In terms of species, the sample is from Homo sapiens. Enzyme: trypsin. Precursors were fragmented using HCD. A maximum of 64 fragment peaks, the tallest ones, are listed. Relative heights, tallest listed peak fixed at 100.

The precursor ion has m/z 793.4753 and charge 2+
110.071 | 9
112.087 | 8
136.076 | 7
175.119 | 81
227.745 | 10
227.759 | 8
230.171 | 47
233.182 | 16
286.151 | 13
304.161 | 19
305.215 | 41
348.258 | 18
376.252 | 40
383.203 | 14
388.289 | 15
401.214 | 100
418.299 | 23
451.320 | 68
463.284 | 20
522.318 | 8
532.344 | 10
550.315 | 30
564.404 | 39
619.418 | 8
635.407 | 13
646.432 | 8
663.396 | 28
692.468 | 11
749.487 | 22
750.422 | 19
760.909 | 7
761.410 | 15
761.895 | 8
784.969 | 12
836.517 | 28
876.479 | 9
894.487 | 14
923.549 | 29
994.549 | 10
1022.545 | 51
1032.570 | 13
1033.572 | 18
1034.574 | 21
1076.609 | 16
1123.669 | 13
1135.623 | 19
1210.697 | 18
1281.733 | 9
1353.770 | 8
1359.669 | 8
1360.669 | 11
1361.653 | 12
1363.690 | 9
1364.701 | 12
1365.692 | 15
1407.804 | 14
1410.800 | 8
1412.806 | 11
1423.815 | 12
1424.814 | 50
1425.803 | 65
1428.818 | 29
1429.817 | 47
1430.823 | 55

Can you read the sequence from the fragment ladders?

Precursor m/z 793.4753 at 2+ works out to 1584.936 Da neutral mass.

Take water plus a proton (19.018) as the start and read the y series from the C-terminus:
y1 451.320: +432.302 = K(+304.21)
y2 564.404: +113.084 = L/I
y3 692.468: +128.064 = Q
y4 749.487: +57.019 = G
y5 836.517: +87.030 = S
y6 923.549: +87.032 = S
y8 1123.669: +200.120 = a mass that would fit L/I + S, or T + V
y9 1210.697: +87.028 = S
From the last y ion up to MH+: 375.25 = A with the terminal +304.21

Here is the b series, read from the N-terminus and starting from a proton (1.007):
b1 376.252: +375.245 = A with the terminal +304.21
b2 463.284: +87.032 = S
b3 550.315: +87.031 = S
b4 663.396: +113.081 = L/I
b? 894.487: +231.091 = an unresolved gap
b? 1022.545: +128.058 = Q
b? 1135.623: +113.078 = L/I
From the final b ion to the whole peptide (MH+ minus water): 432.31 = K(+304.21)

The peptide comes out as [TMTpro]-ASSLSSGQLK[TMTpro], calculated mass 1584.933 Da. The mass differences alone cannot distinguish L from I.

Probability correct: 99%
Explained peaks:
* 451.320 = y1 +K[TMTpro]
* 564.404 = y2 +L
* 692.468 = y3 +Q
* 749.487 = y4 +G
* 836.517 = y5 +S
* 923.549 = y6 +S
* 1123.669 = y8 +SL
* 1210.697 = y9 +S
* 376.252 = b1 +[TMTpro]-A
* 463.284 = b2 +S
* 550.315 = b3 +S
* 663.396 = b4 +L
* 894.487 = b7 +SSG
* 1022.545 = b8 +Q
* 1135.623 = b9 +L
* 876.479 = b7-H2O
* 348.258 = a1
* 522.318 = a3
* 635.407 = a4
* 994.549 = a8
* 305.215 = whole tag